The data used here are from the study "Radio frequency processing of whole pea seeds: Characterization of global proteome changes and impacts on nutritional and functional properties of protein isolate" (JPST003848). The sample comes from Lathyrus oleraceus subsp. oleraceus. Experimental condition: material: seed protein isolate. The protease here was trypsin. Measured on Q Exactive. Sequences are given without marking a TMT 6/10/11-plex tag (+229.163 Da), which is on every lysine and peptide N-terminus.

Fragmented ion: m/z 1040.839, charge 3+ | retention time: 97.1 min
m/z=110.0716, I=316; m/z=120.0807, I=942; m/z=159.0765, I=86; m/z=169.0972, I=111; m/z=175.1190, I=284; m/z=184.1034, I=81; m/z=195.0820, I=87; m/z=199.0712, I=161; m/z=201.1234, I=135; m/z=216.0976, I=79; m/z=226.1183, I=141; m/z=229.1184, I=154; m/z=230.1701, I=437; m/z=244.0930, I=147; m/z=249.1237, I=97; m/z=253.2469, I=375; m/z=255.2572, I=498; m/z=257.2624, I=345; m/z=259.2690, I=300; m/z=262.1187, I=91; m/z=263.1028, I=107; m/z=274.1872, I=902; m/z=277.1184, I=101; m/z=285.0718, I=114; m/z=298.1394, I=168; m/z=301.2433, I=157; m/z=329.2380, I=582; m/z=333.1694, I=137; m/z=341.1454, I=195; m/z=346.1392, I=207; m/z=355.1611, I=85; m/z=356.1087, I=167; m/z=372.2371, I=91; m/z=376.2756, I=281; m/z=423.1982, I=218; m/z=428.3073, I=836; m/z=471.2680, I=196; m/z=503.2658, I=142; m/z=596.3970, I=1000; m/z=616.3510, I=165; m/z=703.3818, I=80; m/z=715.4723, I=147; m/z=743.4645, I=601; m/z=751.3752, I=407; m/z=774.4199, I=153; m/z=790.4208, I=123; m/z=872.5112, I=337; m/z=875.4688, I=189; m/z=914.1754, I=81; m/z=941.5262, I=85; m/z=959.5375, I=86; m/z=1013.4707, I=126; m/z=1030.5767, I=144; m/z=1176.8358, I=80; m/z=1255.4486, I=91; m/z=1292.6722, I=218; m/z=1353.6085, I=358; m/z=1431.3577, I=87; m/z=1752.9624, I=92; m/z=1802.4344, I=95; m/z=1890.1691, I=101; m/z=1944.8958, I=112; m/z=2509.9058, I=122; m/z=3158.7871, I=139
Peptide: VVPAFESAFDLNFTPNEFDSFQDVR
Est. probability: 99%
Monoisotopic mass: 3119.5079 Da; Backbone bonds with an ion: 13 of 24; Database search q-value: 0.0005; Order not fixed by the main ion series: P3-A4, F9-D10, L11-T14, P15-E17, F18-D19, S20-D23
Peak identities: 120.0807: immonium F | 159.0765: internal SA | 169.0972: internal PA | 175.1190: y1 | 201.1234: internal DL-CO | 216.0976: internal NE-CO | 229.1184: internal DL | 230.1701: cleaved tag | 244.0930: internal NE | 249.1237: internal FT | 262.1187: internal NF | 263.1028: internal FD | 274.1872: y2 | 277.1184: internal FE | 301.2433: a1 | 329.2380: b1 | 341.1454: internal PNE | 428.3073: b2 | 596.3970: b4 | 715.4723: a5 | 743.4645: b5 | 751.3752: y6 | 872.5112: b6 | 941.5262: b7-H2O | 959.5375: b7 | 1013.4707: y8 | 1030.5767: b8 | 1292.6722: b10 | 1353.6085: y11